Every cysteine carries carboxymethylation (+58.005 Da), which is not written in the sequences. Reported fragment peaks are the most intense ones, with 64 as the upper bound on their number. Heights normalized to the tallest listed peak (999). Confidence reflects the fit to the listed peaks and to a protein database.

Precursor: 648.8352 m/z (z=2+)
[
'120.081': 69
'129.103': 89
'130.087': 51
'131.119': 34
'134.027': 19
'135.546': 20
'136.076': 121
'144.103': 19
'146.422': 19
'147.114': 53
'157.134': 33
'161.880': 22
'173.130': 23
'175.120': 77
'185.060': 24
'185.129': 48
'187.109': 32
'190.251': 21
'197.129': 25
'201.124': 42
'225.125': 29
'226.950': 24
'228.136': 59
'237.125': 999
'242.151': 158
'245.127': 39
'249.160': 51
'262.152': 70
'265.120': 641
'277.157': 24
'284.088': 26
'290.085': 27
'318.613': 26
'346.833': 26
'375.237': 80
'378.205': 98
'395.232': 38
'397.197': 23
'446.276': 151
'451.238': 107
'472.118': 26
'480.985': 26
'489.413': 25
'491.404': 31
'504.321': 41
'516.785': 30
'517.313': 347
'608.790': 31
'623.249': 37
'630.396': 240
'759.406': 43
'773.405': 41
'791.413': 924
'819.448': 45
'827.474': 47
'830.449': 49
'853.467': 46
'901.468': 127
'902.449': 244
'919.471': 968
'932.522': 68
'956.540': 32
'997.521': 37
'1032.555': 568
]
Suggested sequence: TYIQCIAAISR (secure)
PTMs: only the fixed ones
Elemental formula: C56H93N15O18S
Calculated mass: 1295.6544 Da
Share of listed intensity explained: 82%
Cleavages seen: 9 of 10
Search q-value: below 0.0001
Species: Mus musculus
Measured neutral mass: 1295.656 Da
Residues the ladder does not order: T1-Y2
Peak labels: y1 (175.120) | y2 (262.152) | y3 (375.237) | y4 (446.276) | y5 (517.313) | y6 (630.396) | y7 (791.413) | y8 (919.471) | y9 (1032.555) | y9++ (516.785) | b2 (265.120) | b3 (378.205) | y2-NH3 (245.127) | y7-H2O (773.405) | y8-H2O (901.468) | y8-NH3 (902.449) | y8-H2O++ (451.238) | a2 (237.125) | int. IA-CO (157.134) | int. IS-CO (173.130) | int. IA (185.129) | int. IS (201.124) | int. IQ (242.151) | int. YI-CO (249.160) | int. YI (277.157) | int. QC (290.085) | immonium Y (136.076)

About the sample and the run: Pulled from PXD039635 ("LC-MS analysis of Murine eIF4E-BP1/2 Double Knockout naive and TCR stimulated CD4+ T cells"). This one is from Mus musculus. Sample details: material: CD4+ T cells. The peptides come from proteins digested with trypsin. What were the spectra measured on? Orbitrap Fusion.